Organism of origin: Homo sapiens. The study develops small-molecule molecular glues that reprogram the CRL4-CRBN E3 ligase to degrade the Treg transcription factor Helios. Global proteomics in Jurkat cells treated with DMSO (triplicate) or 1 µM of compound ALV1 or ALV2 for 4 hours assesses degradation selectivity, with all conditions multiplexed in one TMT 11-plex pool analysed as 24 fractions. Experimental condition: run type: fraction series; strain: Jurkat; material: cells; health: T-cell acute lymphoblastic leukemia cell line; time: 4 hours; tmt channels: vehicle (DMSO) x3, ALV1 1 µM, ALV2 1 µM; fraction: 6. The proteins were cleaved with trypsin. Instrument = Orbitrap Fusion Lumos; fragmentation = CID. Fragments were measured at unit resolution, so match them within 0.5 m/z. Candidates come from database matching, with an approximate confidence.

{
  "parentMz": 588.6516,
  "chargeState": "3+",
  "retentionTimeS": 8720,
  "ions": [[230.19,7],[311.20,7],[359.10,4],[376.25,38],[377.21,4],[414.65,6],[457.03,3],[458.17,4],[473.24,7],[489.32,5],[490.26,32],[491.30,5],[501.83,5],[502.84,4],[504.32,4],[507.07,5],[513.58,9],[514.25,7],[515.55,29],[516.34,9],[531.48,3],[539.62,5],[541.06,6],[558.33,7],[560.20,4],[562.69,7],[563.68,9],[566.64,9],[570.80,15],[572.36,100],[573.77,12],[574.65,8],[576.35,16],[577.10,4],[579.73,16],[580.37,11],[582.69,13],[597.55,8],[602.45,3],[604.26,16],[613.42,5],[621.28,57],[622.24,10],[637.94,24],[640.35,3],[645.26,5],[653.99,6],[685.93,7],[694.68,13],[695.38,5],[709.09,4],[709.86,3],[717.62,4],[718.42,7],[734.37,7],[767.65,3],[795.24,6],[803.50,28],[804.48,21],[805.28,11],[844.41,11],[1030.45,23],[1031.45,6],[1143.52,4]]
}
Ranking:
  (tmt)-AIEDADWIMNK(tmt) (0.99)
Modifications: a TMT 6/10/11-plex tag on the N-terminus and a TMT 6/10/11-plex tag on K11
Chemical formula: C73[13C]8H128N16[15N]2O23S
Calculated monoisotopic mass: 1762.9330 Da
Mass error: +0.0 ppm
Intensity explained: 55%
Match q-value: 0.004
Source protein: LYR motif-containing protein 9 (LYRM9, A8MSI8)
Species: Homo sapiens
Observed mass: 1762.933 Da
Residues the ladder does not order: A1-D6
Fragment assignments: {"b(8)++": 572.36, "y(3)+": 621.28, "y(1)+": 376.25, "y(2)+": 490.26, "b(7)++": 515.55, "b(9)++": 637.94, "b(7)+": 1030.45, "y(3)-NH3+": 604.26, "parent-H2O+++": 582.69, "b(10)++": 694.68, "b(6)+": 844.41, "y(3)+ isotope": 622.24, "y(4)+": 734.37, "y(3)++": 311.20, "y(2)-NH3+": 473.24, "b(7)+ isotope": 1031.45, "y(2)+ isotope": 491.30, "b(8)+": 1143.52, "y(1)+ isotope": 377.21, "b(4)-H2O+": 640.35}